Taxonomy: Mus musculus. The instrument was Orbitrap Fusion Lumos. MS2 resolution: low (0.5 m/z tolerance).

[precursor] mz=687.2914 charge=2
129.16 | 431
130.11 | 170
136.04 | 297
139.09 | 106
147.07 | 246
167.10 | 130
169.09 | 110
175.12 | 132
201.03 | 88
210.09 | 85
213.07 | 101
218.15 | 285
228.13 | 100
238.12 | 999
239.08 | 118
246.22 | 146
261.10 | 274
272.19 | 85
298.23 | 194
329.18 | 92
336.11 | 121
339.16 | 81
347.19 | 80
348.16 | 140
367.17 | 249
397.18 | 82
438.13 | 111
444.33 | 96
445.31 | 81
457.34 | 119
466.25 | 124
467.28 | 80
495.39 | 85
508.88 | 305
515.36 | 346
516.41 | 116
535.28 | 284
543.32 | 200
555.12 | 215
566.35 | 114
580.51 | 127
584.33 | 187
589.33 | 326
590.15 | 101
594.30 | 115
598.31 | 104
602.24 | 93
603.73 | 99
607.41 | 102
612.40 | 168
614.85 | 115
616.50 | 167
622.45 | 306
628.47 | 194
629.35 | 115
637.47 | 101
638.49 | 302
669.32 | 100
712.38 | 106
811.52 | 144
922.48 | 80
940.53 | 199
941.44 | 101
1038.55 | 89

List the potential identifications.
S[Phospho]PAEVKS[Phospho]PAEAK
Estimated confidence: confident, 99%
Could also be: none

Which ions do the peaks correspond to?
238.12 is b3-H3PO4, 129.16 is y1-H2O, 515.36 is y5, 638.49 is p-H3PO4++, 218.15 is y2, 367.17 is b4-H3PO4, 147.07 is y1, 940.53 is y9-H3PO4, 584.33 is y6-H3PO4, 811.52 is y8-H3PO4, 167.10 is b2-H3PO4, 466.25 is b5-H3PO4, 336.11 is b3, 516.41 is y5 M+1, 594.30 is b6-H3PO4, 712.38 is y7-H3PO4, 941.44 is y9-H3PO4 M+1, 329.18 is y3-H2O, 1038.55 is y9, 347.19 is y3